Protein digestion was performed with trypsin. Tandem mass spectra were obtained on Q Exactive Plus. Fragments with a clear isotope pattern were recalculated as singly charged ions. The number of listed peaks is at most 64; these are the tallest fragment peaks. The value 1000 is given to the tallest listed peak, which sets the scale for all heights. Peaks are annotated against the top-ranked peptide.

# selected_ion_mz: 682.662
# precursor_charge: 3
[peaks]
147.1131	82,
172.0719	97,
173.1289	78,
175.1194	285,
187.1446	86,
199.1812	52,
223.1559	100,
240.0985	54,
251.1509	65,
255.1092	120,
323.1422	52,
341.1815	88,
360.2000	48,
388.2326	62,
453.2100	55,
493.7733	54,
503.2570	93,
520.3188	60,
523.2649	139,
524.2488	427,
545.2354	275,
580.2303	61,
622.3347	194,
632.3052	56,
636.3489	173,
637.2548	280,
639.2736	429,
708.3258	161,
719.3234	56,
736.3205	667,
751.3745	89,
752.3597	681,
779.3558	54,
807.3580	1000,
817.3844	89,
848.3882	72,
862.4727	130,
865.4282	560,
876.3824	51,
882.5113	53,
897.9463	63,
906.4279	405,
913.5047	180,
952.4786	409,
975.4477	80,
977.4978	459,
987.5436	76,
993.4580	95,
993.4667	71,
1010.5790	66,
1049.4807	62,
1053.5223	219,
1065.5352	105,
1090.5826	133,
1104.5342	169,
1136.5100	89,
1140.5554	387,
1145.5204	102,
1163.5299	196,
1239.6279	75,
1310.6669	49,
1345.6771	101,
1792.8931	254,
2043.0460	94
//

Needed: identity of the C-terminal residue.
R, arginine.

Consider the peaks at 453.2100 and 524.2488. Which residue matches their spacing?
The gap is 71.0388, which matches alanine (A), residue mass 71.0371.

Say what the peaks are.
[(175.1194, "y1"), (453.2100, "y3"), (524.2488, "y4"), (639.2736, "y5"), (752.3597, "y6"), (952.4786, "y8"), (1053.5223, "y9"), (1140.5554, "y10"), (1239.6279, "y11"), (1310.6669, "y12"), (580.2303, "b5"), (637.2548, "b6"), (736.3205, "b7"), (807.3580, "b8"), (906.4279, "b9"), (993.4580, "b10"), (975.4477, "b10-H2O"), (1163.5299, "b12-H2O"), (708.3258, "a7")]

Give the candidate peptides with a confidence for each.
HANPC(cam)GVAVSTSILDAYDR
How sure: high, 99%

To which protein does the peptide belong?
Bifunctional purine biosynthesis protein PurH (purH, A0AB37VE19), residues 288 to 306 (not unique: other genes encoding it, 1).